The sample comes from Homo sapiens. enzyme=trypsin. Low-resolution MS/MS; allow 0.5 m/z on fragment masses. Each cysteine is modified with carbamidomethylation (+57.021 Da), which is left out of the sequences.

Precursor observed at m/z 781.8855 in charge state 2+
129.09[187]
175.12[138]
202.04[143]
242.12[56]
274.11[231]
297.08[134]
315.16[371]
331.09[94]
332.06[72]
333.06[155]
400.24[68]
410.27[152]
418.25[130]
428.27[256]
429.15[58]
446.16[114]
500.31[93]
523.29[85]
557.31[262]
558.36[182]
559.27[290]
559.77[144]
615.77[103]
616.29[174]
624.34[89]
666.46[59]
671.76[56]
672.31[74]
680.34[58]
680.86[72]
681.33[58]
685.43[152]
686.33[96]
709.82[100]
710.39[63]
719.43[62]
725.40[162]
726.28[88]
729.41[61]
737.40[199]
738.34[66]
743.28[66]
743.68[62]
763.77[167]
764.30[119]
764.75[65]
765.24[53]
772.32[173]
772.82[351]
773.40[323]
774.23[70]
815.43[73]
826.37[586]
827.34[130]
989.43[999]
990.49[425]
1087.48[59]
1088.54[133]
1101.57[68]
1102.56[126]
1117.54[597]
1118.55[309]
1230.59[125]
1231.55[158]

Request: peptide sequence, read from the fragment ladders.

Precursor: m/z 781.8855; charge: 2+; neutral mass: 1561.756 Da.

y ladder, read from the C-terminal end, beginning with water plus a proton (19.018):
y1 175.12: +156.10 = R
y ion 523.29: +348.17 = an unread stretch
y ion 624.34: +101.05 = T
y ion 725.40: +101.06 = T
y ion 826.37: +100.97 = T
y ion 989.43: +163.06 = Y
y ion 1117.54: +128.11 = K/Q
y ion 1230.59: +113.05 = L/I
What is left from the last y ion to MH+: 332.17 = an unread stretch

b fragments, read from the N-terminus, starting with one proton (1.007):
b ion 333.06: +332.05 = an unread stretch
b ion 446.16: +113.10 = L/I
b ion 737.40: +291.24 = possibly C(+57.02) + M, or K/Q + Y

Result: <332.05>L(K/Q)YTTT<348.17>R, incomplete where a mass is shown. Read L as L or I.

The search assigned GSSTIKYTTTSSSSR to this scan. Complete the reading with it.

332.05 Da is GSST, whose residues add up to 332.133.
348.17 Da is SSSS, whose residues add up to 348.128.
Whole peptide: calculated 1561.758 Da, measured 1561.756.

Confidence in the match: 99%
Fragment matches: 175.12 y1, 315.16 b4-H2O, 331.09 y3-H2O, 333.06 b4, 418.25 a5, 428.27 b5-H2O, 446.16 b5, 523.29 y5, 557.31 b6-NH3, 559.27 y10++, 616.29 y11++, 624.34 y6, 666.46 y12++, 709.82 y13++, 719.43 b7-H2O, 725.40 y7, 726.28 y7 isotope, 737.40 b7, 738.34 b7 isotope, 772.82 precursor-H2O++, 826.37 y8, 827.34 y8 isotope, 989.43 y9, 990.49 y9 isotope, 1117.54 y10, 1118.55 y10 isotope, 1230.59 y11